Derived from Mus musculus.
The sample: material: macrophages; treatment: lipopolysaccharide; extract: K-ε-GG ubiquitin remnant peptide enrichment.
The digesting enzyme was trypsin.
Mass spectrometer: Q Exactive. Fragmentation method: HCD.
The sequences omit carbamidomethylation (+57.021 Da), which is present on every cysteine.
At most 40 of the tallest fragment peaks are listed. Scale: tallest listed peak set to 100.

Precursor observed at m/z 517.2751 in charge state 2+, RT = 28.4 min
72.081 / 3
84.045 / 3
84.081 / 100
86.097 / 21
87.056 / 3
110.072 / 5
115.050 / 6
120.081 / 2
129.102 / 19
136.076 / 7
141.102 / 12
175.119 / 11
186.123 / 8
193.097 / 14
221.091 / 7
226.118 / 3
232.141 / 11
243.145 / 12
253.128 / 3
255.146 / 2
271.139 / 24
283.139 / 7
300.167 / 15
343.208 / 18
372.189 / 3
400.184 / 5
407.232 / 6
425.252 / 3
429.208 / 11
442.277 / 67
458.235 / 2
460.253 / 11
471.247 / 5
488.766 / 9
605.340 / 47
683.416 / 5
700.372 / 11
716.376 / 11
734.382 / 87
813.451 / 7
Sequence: GK(+114.04)EYPLGR - 99%
Modified residues: a diglycine remnant of ubiquitin on K2 | Molecular formula: C45H72N14O14 | Bonds covered: 6 of 7 | Order taken from the database: P5-L6
Assigned peaks:
72.081 / 3 <?>
84.045 / 3 <E-18 immonium>
84.081 / 100 <?>
86.097 / 21 <L/I immonium>
87.056 / 3 <?>
110.072 / 5 <?>
115.050 / 6 <?>
120.081 / 2 <?>
129.102 / 19 <?>
136.076 / 7 <Y immonium>
141.102 / 12 <?>
175.119 / 11 <y1>
186.123 / 8 <?>
193.097 / 14 <?>
221.091 / 7 <?>
226.118 / 3 <?>
232.141 / 11 <y2>
243.145 / 12 <?>
253.128 / 3 <?>
255.146 / 2 <?>
271.139 / 24 <?>
283.139 / 7 <b2-17>
300.167 / 15 <b2>
343.208 / 18 <?>
372.189 / 3 <internal-K(+114.04)E>
400.184 / 5 <?>
407.232 / 6 <?>
425.252 / 3 <y4-17>
429.208 / 11 <b3>
442.277 / 67 <y4>
458.235 / 2 <?>
460.253 / 11 <?>
471.247 / 5 <?>
488.766 / 9 <y7(2+)>
605.340 / 47 <y5>
683.416 / 5 <?>
700.372 / 11 <?>
716.376 / 11 <y6-18>
734.382 / 87 <y6>
813.451 / 7 <?>